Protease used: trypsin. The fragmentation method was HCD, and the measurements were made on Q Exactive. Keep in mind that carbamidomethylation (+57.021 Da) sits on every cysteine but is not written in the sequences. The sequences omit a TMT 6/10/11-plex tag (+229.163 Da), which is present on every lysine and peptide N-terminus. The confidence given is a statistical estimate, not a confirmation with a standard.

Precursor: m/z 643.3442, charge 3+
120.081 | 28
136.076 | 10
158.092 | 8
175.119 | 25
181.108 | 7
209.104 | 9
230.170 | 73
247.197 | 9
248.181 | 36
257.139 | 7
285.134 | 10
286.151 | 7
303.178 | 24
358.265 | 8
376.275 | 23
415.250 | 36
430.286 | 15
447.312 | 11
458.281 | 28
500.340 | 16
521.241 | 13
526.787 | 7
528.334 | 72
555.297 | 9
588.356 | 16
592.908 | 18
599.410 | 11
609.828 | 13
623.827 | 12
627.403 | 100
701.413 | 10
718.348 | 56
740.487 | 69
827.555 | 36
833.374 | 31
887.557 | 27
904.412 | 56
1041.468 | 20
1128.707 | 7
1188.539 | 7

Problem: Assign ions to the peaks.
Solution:
* 175.119 = y1
* 303.178 = y2
* 718.348 = y6
* 833.374 = y7
* 904.412 = y8
* 1041.468 = y9
* 521.241 = y9²⁺
* 1188.539 = y10
* 415.250 = b2
* 528.334 = b3
* 627.403 = b4
* 740.487 = b5
* 887.557 = b6
* 158.092 = y1-NH3
* 286.151 = y2-NH3
* 500.340 = a3
* 599.410 = a4
* 181.108 = internal HA-CO
* 209.104 = internal HA
* 257.139 = internal FH-CO
* 285.134 = internal FH
* 120.081 = F immonium
* 230.170 = tag ion

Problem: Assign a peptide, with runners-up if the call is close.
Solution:
- GQLVLFHADGQTEQR (0.99)